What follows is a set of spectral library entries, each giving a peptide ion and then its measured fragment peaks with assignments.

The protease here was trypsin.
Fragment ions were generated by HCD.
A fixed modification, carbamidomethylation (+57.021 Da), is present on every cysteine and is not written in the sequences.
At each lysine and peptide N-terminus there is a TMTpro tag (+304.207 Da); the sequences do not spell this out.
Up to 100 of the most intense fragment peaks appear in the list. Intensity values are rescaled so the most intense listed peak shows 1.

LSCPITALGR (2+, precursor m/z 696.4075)
110.07  0.07
112.09  0.06 <imm R-NH3>
115.09  0.02
116.07  0.02
120.08  0.03
136.85  0.02
137.18  0.03
137.19  0.02
137.40  0.02
137.41  0.02
147.11  0.02
157.11  0.02 <y1-H2O>
158.09  0.08 <y1-NH3>
172.11  0.02
173.09  0.03
175.12  0.25 <y1>
183.15  0.14
187.11  0.06
211.14  0.04
215.10  0.02
215.11  0.07 <y2-NH3>
230.17  0.12
232.14  0.06 <y2>
232.18  0.02
233.18  0.04
248.07  0.04
286.18  0.02 <int. ITA>
294.18  0.12 <int. PIT-H2O>
295.10  0.02
305.21  0.13 <tag ion>
312.19  0.08 <int. PIT>
323.23  0.04
324.18  0.03
328.20  0.06 <y3-NH3>
330.13  0.02
336.21  0.02
345.22  0.06 <y3>
365.22  0.03
371.18  0.04 <int. CPI>
381.71  0.03
383.23  0.08 <int. PITA>
390.30  0.12 <a1>
392.15  0.02
416.26  0.08 <y4>
418.30  0.22 <b1>
424.26  0.05
438.25  0.02
454.21  0.02
458.21  0.03 <int. SCPI>
472.22  0.02 <int. CPIT>
479.77  0.06
487.32  0.02 <b2-H2O>
488.78  0.08
496.31  0.05 <int. PITAL>
500.28  0.03 <y5-NH3>
505.33  0.10 <b2>
515.29  0.02
517.31  0.09 <y5>
574.35  0.05
594.27  0.02
604.36  0.02
612.28  0.03
630.29  0.02
630.39  0.02 <y6>
637.37  0.07 <a3>
647.35  0.04 <b3-H2O>
665.36  0.40 <b3>
667.41  0.02
674.39  0.03
687.40  0.03 <parent-H2O²⁺>
710.42  0.06 <y7-NH3>
718.41  0.05
727.45  0.24 <y7>
847.50  0.04 <a5>
870.45  0.02 <y8-NH3>
875.50  0.07 <b5>
887.48  0.10 <y8>
958.54  0.03 <b6-H2O>
974.51  0.29 <y9>
976.55  0.06 <b6>
1029.57  0.03 <b7-H2O>
1047.58  0.05 <b7>
1087.59  0.08
1144.61  0.03
1159.63  0.04
1162.64  0.13
1187.64  0.03
1190.65  0.04
1192.66  0.04
1213.64  0.09
1214.64  0.09
1216.66  0.09
1217.65  0.13
1219.66  0.11
1230.67  0.32
1231.66  0.73
1234.68  1.00
1236.68  0.80
1259.66  0.04
1262.67  0.06
ID confidence: confident

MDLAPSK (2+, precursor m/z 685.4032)
173.15  0.01
175.16  0.01
179.17  0.02
230.17  0.17
232.18  0.02
233.18  0.09
248.19  0.01
305.21  0.14 <tag ion>
323.22  0.01
331.20  0.01
388.29  0.03
403.23  0.01
406.24  0.03
408.26  0.07 <a1>
436.26  0.15 <b1>
451.32  0.18 <y1>
453.28  0.01
474.27  0.03
475.27  0.05
477.28  0.02
478.28  0.04
538.35  0.06 <y2>
546.31  0.01
548.34  0.01
549.32  0.01
550.28  0.02
551.28  0.62 <b2>
551.32  0.02
617.39  0.03 <y3-H2O>
634.40  0.03
635.40  1.00 <y3>
636.37  0.06 <a3>
663.37  0.01
664.37  0.43 <b3>
676.40  0.02 <parent-H2O²⁺>
706.44  0.23 <y4>
707.40  0.07 <a4>
717.39  0.01 <b4-H2O>
734.40  0.02
735.40  0.60 <b4>
819.53  0.12 <y5>
832.45  0.02 <b5>
919.49  0.03 <b6>
934.55  0.08 <y6>
937.50  0.02
1065.59  0.03
1137.63  0.02
1140.64  0.03
1191.65  0.02
1194.66  0.01
1196.67  0.02
1208.67  0.09
1209.66  0.17
1212.68  0.15
1213.68  0.16
ID confidence: confident

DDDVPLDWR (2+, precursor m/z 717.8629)
110.07  0.04
112.09  0.01 <imm R-NH3>
116.07  0.01
120.08  0.01
157.11  0.01 <y1-H2O>
158.09  0.03 <y1-NH3>
159.09  0.05 <imm W>
169.13  0.06
175.12  0.14 <y1>
180.10  0.01
183.15  0.02 <int. PL-CO>
199.11  0.03
211.14  0.01 <int. PL>
217.14  0.02
227.10  0.02
229.11  0.01
230.17  0.06
233.13  0.02
233.18  0.01
274.12  0.02 <int. DW-CO>
299.15  0.02
302.11  0.02 <int. DW>
305.21  0.03 <tag ion>
323.23  0.09
326.17  0.06 <int. PLD>
327.15  0.04
342.13  0.05
343.19  0.01 <y2-H2O>
344.17  0.07 <y2-NH3>
361.20  1.00 <y2>
394.18  0.02
420.24  0.03 <b1>
427.22  0.02
451.32  0.10
454.81  0.01
455.21  0.02
459.20  0.02 <y3-NH3>
476.23  0.01 <y3>
484.26  0.01
508.22  0.02
509.34  0.01
512.25  0.01 <int. PLDW>
523.34  0.01
535.27  0.04 <b2>
564.40  0.04
621.30  0.01
622.31  0.01 <a3>
626.33  0.01
650.30  0.26 <b3>
669.34  0.04 <y5-NH3>
677.49  0.02
686.36  0.07 <y5>
721.37  0.02 <a4>
735.39  0.01
749.36  0.10 <b4>
785.43  0.19 <y6>
900.46  0.05 <y7>
1015.49  0.05 <y8>
1074.53  0.05 <b7>
1260.57  0.02
1274.57  0.02
1277.59  0.05
1278.59  0.06
ID confidence: confident

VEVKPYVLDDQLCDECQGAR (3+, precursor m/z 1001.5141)
110.07  0.06
112.09  0.06 <imm R-NH3>
120.08  0.05
158.09  0.07 <y1-NH3>
175.12  0.36 <y1>
179.17  0.06
230.17  0.41
232.18  0.07
233.13  0.04 <int. PY-CO>
233.18  0.26
261.12  0.06 <int. PY>
303.18  0.16 <y3>
305.21  0.47 <tag ion>
323.23  0.05
360.19  0.06 <int. PYV>
376.29  0.25 <a1>
380.19  0.06
388.29  0.28
404.28  0.55 <b1>
405.11  0.05 <int. CDE>
414.21  0.04 <y4-NH3>
431.24  0.09 <y4>
451.32  0.08
461.30  0.07
505.33  0.05 <a2>
518.86  0.14
530.36  0.04 <int. KP>
532.35  0.05
532.38  0.05 <int. VK>
532.85  0.84 <b4²⁺>
533.32  0.58 <b2>
560.38  0.05
574.24  0.07 <y5-NH3>
581.38  0.05 <b5²⁺>
591.27  0.33 <y5>
604.40  0.11 <a3>
632.39  0.44 <b3>
648.41  0.04
648.91  0.21
661.42  0.10 <int. EVK>
662.41  0.06
662.91  0.44 <b6²⁺>
698.45  0.17
702.30  0.09 <y6-H2O>
711.94  0.05
712.44  0.47 <b7²⁺>
720.31  1.00 <y6>
760.49  0.05
768.99  0.21 <b8²⁺>
826.50  0.29 <b9²⁺>
835.34  0.18 <y7>
835.54  0.05
884.01  0.27 <b10²⁺>
903.56  0.16
904.56  0.36
907.57  0.14
908.58  0.17
909.58  0.20
948.04  0.17 <b11²⁺>
969.48  0.06
978.34  0.05 <y8-NH3>
995.37  0.43 <y8>
995.84  0.10 <parent-NH3³⁺>
1004.58  0.06 <b12²⁺>
1020.60  0.07
1064.70  0.14 <b4>
1108.45  0.26 <y9>
1142.11  0.05 <b14²⁺>
1151.40  0.05
1168.42  0.06
1169.41  0.08
1186.07  0.12 <y17²⁺>
1206.64  0.05 <b15²⁺>
1218.50  0.12 <y10-H2O>
1219.49  0.29 <y10-NH3>
1236.51  0.70 <y10>
1263.74  0.07
1266.76  0.05
1268.76  0.06
1300.13  0.11 <y19²⁺>
1334.51  0.05 <y11-NH3>
1349.66  0.04
1351.54  0.79 <y11>
1387.18  0.05
1407.18  0.04
1412.68  0.07
1415.69  0.11
1421.19  0.19
1421.70  0.51
1449.54  0.05 <y12-NH3>
1466.57  0.46 <y12>
1491.85  0.05
1579.65  0.49 <y13>
1606.88  0.05
1611.89  0.05
1678.72  0.18 <y14>
1841.78  0.08 <y15>
1921.82  0.06 <y16-NH3>
1938.84  0.93 <y16>
2682.21  0.05
ID confidence: confident

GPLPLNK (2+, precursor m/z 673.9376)
110.07  0.01
155.08  0.01
173.15  0.02
175.16  0.02
179.17  0.02
183.15  0.07 <int. PL-CO>
211.14  0.05 <int. PL>
230.17  0.27
232.18  0.03
233.18  0.08
248.19  0.01
305.21  0.22 <tag ion>
323.23  0.01
325.19  0.04 <int. PLN>
334.24  0.04 <a1>
343.19  0.01
362.24  0.38 <b1>
388.25  0.05 <y4²⁺>
388.29  0.09
409.24  0.01
412.24  0.01
415.25  0.01
416.25  0.01
451.32  0.24 <y1>
459.29  0.04 <b2>
471.29  0.02
543.33  0.01
543.38  0.01
544.38  0.46 <a3>
546.34  0.04
548.34  0.03 <y2-NH3>
565.36  0.30 <y2>
571.37  0.02
572.37  0.66 <b3>
601.35  0.01
603.36  0.01
614.36  0.03
615.36  0.05
618.37  0.06
619.38  0.06
620.38  0.07
622.37  0.01
625.44  0.02
651.43  0.01
664.93  0.01 <parent-H2O²⁺>
665.42  0.03 <parent-NH3²⁺>
669.43  0.03 <b4>
678.45  0.06 <y3>
688.43  0.01
689.42  0.01
741.43  0.01
754.51  0.07 <a5>
757.49  0.03 <y4-H2O>
758.48  0.04 <y4-NH3>
774.50  0.02
775.50  1.00 <y4>
782.51  0.14 <b5>
825.50  0.01
828.51  0.01
829.51  0.02
830.52  0.02
868.56  0.02 <a6>
882.52  0.01
886.54  0.01
887.54  0.01
888.59  0.03 <y5>
896.55  0.12 <b6>
897.54  0.06
914.56  0.05
960.58  0.01
961.58  0.01
968.61  0.01 <y6-NH3>
985.64  0.14 <y6>
1026.59  0.02
1032.62  0.02
1034.62  0.01
1036.63  0.02
1042.66  0.09
1114.69  0.02
1117.70  0.07
1168.71  0.02
1169.70  0.03
1171.72  0.02
1172.72  0.04
1173.72  0.04
1185.73  0.13
1186.73  0.26
1189.74  0.29
1190.74  0.35
ID confidence: confident